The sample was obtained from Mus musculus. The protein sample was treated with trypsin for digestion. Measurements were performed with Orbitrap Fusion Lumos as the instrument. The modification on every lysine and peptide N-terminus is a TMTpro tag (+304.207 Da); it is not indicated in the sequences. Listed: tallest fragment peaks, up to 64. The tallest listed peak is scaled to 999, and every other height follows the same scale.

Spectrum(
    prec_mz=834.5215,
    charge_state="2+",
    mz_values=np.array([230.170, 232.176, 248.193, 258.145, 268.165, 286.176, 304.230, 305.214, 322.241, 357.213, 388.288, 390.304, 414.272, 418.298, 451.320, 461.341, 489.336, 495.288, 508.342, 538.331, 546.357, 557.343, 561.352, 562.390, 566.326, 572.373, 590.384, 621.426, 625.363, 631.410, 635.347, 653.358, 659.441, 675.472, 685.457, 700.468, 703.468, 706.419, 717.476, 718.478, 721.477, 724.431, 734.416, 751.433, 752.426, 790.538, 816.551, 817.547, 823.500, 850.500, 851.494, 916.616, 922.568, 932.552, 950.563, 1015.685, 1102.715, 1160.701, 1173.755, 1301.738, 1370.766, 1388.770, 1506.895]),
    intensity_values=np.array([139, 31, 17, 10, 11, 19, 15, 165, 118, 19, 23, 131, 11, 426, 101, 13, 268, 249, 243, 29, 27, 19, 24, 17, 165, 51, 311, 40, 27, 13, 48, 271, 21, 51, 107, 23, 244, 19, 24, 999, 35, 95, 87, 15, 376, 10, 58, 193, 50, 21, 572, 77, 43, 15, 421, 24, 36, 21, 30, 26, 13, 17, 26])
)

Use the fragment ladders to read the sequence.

Precursor: m/z 834.5215; charge: 2+; neutral mass: 1667.028 Da.

y series, C-terminal end first, starting from the mass of water plus a proton (19.018):
y1 451.320: +432.302 = K(+304.21)
y2 508.342: +57.022 = G
y3 621.426: +113.084 = L/I
y4 718.478: +97.052 = P
y5 817.547: +99.069 = V
y6 916.616: +99.069 = V
y7 1015.685: +99.069 = V
y8 1102.715: +87.030 = S
y9 1173.755: +71.040 = A
Interval from the last y ion to the full peptide (MH+): 494.28 = W(+3.99) with the terminal +304.21

The b ladder begins at 1.007 (a proton) and is read from the N-terminus:
b1 495.288: +494.281 = W(+3.99) with the terminal +304.21
b2 566.326: +71.038 = A
b3 653.358: +87.032 = S
b4 752.426: +99.068 = V
b5 851.494: +99.068 = V
b6 950.563: +99.069 = V
b8 1160.701: +210.138 = maybe L/I + P; order not shown
Delta mass, final b ion to full peptide (MH+ minus water): 489.32 = maybe G + K(+304.21); order not shown

Peptide: W(kyn)ASVVVPLGK | calculated mass: 1667.027 Da. The steps do not tell L from I, so the letters chosen there are not shown by the ladders.

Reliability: fairly confident, 90%
Assignments: internal ASV at 258.145; internal PLG at 268.165; internal SVV at 286.176; intact tag at 305.214; internal ASVV at 357.213; y1 at 451.320; b1 at 495.288; y2 at 508.342; a2 at 538.331; b2 at 566.326; y3 at 621.426; a3 at 625.363; b3-18 at 635.347; b3 at 653.358; y4-18 at 700.468; y4 at 718.478; a4 at 724.431; b4-18 at 734.416; b4 at 752.426; y5 at 817.547; a5 at 823.500; b5 at 851.494; y6 at 916.616; a6 at 922.568; b6-18 at 932.552; b6 at 950.563; y7 at 1015.685; y8 at 1102.715; b8 at 1160.701; y9 at 1173.755